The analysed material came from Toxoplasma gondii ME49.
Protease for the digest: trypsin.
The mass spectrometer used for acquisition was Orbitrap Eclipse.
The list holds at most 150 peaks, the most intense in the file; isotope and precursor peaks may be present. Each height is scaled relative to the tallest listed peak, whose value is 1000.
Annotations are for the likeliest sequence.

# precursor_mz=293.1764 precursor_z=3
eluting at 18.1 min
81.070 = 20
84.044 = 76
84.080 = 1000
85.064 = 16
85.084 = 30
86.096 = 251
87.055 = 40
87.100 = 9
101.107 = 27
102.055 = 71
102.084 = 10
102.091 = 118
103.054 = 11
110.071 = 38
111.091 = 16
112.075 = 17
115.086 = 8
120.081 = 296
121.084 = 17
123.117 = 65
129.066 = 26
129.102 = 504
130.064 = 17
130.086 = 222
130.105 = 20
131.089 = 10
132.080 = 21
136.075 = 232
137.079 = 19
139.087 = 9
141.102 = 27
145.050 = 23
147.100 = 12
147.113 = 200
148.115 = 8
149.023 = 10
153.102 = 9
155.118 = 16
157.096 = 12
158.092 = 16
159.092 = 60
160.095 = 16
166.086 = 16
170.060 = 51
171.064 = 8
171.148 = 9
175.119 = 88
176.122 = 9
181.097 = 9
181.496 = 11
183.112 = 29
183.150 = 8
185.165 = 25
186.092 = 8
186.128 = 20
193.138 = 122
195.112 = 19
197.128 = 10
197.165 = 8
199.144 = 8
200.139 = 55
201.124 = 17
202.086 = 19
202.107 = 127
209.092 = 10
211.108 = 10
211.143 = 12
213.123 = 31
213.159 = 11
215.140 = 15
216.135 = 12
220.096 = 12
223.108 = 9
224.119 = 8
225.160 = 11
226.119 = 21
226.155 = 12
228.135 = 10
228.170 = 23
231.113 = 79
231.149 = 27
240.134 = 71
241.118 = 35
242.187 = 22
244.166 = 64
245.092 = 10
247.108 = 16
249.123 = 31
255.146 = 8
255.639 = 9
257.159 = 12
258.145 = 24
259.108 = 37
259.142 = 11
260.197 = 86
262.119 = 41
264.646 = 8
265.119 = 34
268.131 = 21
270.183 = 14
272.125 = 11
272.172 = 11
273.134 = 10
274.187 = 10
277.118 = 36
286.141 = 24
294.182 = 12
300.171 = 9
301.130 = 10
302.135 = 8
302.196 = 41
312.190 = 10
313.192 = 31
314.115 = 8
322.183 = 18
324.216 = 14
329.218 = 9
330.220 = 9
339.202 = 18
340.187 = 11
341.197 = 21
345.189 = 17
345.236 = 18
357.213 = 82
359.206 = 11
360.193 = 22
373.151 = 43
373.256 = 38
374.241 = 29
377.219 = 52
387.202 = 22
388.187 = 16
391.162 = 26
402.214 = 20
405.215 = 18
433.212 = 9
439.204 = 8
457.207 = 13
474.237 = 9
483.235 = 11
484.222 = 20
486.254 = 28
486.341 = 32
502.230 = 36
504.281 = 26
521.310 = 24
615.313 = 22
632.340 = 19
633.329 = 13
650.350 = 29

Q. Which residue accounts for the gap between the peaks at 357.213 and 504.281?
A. The step is 147.068; phenylalanine (F) has residue mass 147.068 and matches it.

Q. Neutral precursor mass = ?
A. Using (m/z − 1.00728) × 3, the mass is 876.507 Da.

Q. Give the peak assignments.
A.
y1	147.113
y2	260.197
y3	374.241
y4	521.310
y5	650.350
b2	228.170
b3	357.213
b4	504.281
y1-H2O	129.102
y1-NH3	130.086
y2-H2O	242.187
y5-H2O	632.340
y5-NH3	633.329
b2-NH3	211.143
b3-H2O	339.202
b3-NH3	340.187
a3	329.218
int(EFN-H2O)	373.151
int(KEF-H2O)	387.202
int(EFN)	391.162
int(KEF)	405.215
immonium E-H2O	84.044
immonium K-NH3	84.080
immonium L/I	86.096
immonium N	87.055
immonium K	101.107
immonium E	102.055
immonium F	120.081
immonium K-NH3 M+1	85.084
immonium L/I M+1	87.100
immonium F M+1	121.084
y1-H2O M+1	130.105
y1-NH3 M+1	131.089
y1 M+1	148.115

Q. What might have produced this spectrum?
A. VKEFNLK [99%]

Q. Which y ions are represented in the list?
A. y1, y2, y3, y4 and y5.

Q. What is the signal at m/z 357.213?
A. The peak at m/z 357.213 is b3: the first 3 residues (VKE), charge 1+.

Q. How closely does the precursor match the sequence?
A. Theory gives m/z 293.1762; the error is then +0.5 ppm.

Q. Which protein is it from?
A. isocitrate dehydrogenase (NADP(+)) (TGME49_313140, S8EUA8), residues 255 to 261; it is shared, with other genes numbering 1.